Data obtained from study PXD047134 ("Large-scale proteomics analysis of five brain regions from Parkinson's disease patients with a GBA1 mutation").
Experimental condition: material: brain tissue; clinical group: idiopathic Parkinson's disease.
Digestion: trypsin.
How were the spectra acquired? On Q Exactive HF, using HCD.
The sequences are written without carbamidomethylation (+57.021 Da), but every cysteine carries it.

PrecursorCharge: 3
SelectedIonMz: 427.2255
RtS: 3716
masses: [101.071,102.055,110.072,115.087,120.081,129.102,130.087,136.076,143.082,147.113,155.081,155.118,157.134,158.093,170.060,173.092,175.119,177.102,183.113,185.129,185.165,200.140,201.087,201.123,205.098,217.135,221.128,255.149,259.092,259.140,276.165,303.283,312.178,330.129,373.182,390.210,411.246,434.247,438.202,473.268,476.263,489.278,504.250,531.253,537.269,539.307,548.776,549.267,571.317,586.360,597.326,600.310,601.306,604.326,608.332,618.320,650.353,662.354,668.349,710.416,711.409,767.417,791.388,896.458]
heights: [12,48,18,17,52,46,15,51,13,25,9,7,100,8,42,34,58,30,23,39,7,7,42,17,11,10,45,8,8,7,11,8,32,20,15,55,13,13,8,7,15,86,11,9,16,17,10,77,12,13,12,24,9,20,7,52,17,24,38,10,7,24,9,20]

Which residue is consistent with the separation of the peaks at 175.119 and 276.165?
The step is 101.046; threonine (T) has residue mass 101.048 and matches it.

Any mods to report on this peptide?
Nope.

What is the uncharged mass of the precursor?
The neutral mass is 1278.655 Da, from (m/z − 1.00728) × 3.

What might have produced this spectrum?
KAAYDIEVNTR
Conf.: firm

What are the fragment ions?
- 102.055: imm E
- 136.076: imm Y
- 158.093: y1-NH3
- 175.119: y1
- 183.113: b2-NH3
- 200.140: b2
- 259.140: y2-NH3
- 276.165: y2
- 373.182: y3-NH3
- 390.210: y3
- 489.278: y4
- 531.253: b5-H2O
- 549.267: b5
- 600.310: y5-H2O
- 618.320: y5
- 662.354: b6
- 791.388: b7

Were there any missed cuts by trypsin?
Yes, 1; the enzyme did not cut after K1.

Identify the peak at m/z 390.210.
m/z 390.210 represents y3, namely the last 3 residues (NTR), charge 1+.